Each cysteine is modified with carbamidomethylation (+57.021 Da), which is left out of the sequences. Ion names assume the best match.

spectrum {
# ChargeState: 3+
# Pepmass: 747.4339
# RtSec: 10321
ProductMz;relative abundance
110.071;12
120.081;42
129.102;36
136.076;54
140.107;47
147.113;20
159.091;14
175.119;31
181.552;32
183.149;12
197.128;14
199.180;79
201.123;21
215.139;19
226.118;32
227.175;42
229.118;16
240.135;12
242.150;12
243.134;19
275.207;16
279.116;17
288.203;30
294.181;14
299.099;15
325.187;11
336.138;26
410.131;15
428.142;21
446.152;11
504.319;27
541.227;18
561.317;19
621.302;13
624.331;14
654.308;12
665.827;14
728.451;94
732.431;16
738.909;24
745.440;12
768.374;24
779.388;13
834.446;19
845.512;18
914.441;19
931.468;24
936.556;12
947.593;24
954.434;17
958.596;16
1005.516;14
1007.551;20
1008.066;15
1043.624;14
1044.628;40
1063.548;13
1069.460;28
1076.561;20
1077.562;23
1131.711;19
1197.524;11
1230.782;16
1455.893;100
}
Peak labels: y1 (147.113) | y2 (275.207) | y8 (947.593) | y9 (1131.711) | y10 (1230.782) | y12 (1455.893) | y12 2+ (728.451) | b2 (227.175) | y1-H2O (129.102) | b6-H2O (654.308) | b7-NH3 (768.374) | a2 (199.180) | PQV internal (325.187) | EDNS internal (446.152) | PQVK[Propionyl]D internal (624.331) | imm. F (120.081)
Best match: ILEDNSIPQVK[Propionyl]DIIFAIKK - 0.40
Precursor neutral mass: 2239.280 Da

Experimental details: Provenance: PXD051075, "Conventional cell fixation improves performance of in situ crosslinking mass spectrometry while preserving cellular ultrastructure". Species listed for the study: Escherichia coli and Homo sapiens. Sample conditions: strain: A549; material: cells; treatment: no fixation; dose: 1 mM labeling reagent; time: 30 min labeling; medium: Ham's F-12K with 10% FBS. The digestion used trypsin. Fragmentation by HCD; spectra measured on Orbitrap Eclipse.